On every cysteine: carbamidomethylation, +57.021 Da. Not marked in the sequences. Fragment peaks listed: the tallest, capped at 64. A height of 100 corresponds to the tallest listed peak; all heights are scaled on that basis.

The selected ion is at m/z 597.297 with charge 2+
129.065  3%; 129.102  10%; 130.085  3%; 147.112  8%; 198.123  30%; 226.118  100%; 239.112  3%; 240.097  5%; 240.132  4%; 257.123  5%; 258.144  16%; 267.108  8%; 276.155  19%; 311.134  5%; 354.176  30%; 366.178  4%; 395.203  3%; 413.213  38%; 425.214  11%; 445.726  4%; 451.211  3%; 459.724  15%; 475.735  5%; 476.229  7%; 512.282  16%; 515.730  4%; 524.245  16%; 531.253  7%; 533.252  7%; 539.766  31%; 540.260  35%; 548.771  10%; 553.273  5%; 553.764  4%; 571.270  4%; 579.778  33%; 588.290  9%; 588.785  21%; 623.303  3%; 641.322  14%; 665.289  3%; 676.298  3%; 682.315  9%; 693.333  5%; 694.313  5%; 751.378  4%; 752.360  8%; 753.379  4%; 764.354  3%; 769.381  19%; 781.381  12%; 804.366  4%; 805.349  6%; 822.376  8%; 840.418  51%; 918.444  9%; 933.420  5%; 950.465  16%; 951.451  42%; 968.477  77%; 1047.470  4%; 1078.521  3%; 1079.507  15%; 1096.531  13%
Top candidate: PQQAQEVHEK 0.99
Mods: none
Monoisotopic mass: 1192.5836 Da
Bonds covered: 9 of 9
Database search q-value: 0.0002
Observed mass: 1192.579 Da
Peptide ends: one end was not made by the enzyme
Stretches of unproven order: none
Fragment annotation: 226.118 = b2, 968.477 = y8, 840.418 = y7, 951.451 = y8-NH3, 413.213 = y3, 540.260 = y9-NH3 2+, 539.766 = y9-H2O 2+, 354.176 = b3, 198.123 = a2, 588.785 = precursor-NH3 2+, 769.381 = y6, 276.155 = y2, 950.465 = y8-H2O, 524.245 = b9 2+, 512.282 = y4, 258.144 = y2-H2O, 1079.507 = y9-NH3, 459.724 = b8 2+, 641.322 = y5, 1096.531 = y9, 781.381 = b7, 425.214 = b4, 129.102 = y1-H2O, 548.771 = y9 2+, 588.290 = precursor-H2O 2+, 682.315 = b6, 918.444 = b8, 267.108 = internal HE, 147.112 = y1, 752.360 = y6-NH3, 476.229 = y8-NH3 2+, 475.735 = y8-H2O 2+, 257.123 = internal QQ, 553.273 = b5, 515.730 = b9-NH3 2+, 751.378 = y6-H2O, 366.178 = internal EVH, 451.211 = b8-NH3 2+, 130.085 = y1-NH3, 764.354 = b7-NH3, 239.112 = internal HE-CO, 395.203 = y3-H2O, 665.289 = b6-NH3, 1078.521 = y9-H2O

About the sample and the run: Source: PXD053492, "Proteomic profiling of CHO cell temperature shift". organism=Cricetulus griseus. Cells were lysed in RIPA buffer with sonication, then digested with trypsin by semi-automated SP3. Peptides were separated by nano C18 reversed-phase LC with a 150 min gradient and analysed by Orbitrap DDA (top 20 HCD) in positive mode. Recorded for this sample: strain: CHO-K1 (monoclonal antibody producing); material: cells; medium: SFM-II; treatment: temperature shift to 31 °C. Digestion: trypsin. Fragmentation by HCD; spectra measured on Orbitrap Eclipse.